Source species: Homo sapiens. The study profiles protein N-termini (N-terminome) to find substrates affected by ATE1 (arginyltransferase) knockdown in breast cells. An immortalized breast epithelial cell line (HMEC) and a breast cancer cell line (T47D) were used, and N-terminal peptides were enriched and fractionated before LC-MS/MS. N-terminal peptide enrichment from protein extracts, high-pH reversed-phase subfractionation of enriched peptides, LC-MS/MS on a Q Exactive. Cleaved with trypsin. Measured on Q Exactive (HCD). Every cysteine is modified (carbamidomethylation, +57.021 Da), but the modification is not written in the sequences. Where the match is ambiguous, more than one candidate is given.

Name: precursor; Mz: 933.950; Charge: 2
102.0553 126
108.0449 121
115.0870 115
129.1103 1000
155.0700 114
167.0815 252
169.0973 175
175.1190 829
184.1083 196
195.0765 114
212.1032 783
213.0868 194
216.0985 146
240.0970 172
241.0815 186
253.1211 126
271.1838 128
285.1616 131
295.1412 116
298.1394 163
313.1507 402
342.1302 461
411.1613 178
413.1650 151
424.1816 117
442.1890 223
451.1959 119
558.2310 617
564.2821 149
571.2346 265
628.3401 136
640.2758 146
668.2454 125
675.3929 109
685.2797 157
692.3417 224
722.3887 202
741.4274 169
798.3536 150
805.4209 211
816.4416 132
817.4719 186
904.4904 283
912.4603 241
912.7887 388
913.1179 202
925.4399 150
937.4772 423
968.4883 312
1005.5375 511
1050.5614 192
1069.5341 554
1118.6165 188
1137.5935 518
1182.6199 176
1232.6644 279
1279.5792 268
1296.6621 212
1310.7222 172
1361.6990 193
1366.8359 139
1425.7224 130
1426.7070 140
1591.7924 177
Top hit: PNTEENLTYLQLM[+15.9949]ER
Confidence in the match: 99%
Modified residues: oxidation on M13; Chemical formula: C79H127N21O29S; Theoretical neutral mass: 1865.8829 Da; Intensity explained: 47%; Backbone bonds with an ion: 12 of 14; Source protein: Plectin (PLEC, Q15149); Precursor neutral mass: 1865.885 Da; Specificity: one end was not made by the enzyme; Order not fixed by the main ion series: P1-N2, M13-E14
Annotated peaks:
m/z 102.06: imm. E
m/z 175.12: y1
m/z 184.11: a2
m/z 195.08: b2-NH3
m/z 212.10: b2
m/z 295.14: b3-H2O
m/z 313.15: b3
m/z 424.18: b4-H2O
m/z 442.19: b4
m/z 451.20: y3
m/z 564.28: y4
m/z 571.23: b5
m/z 628.34: y5-CH4SO
m/z 685.28: b6
m/z 692.34: y5
m/z 741.43: y6-CH4SO
m/z 805.42: y6
m/z 904.49: y7-CH4SO
m/z 925.44: parent-NH3²⁺
m/z 968.49: y7
m/z 1005.54: y8-CH4SO
m/z 1069.53: y8
m/z 1118.62: y9-CH4SO
m/z 1182.62: y9
m/z 1232.66: y10-CH4SO
m/z 1296.66: y10
m/z 1361.70: y11-CH4SO
m/z 1591.79: y13-CH4SO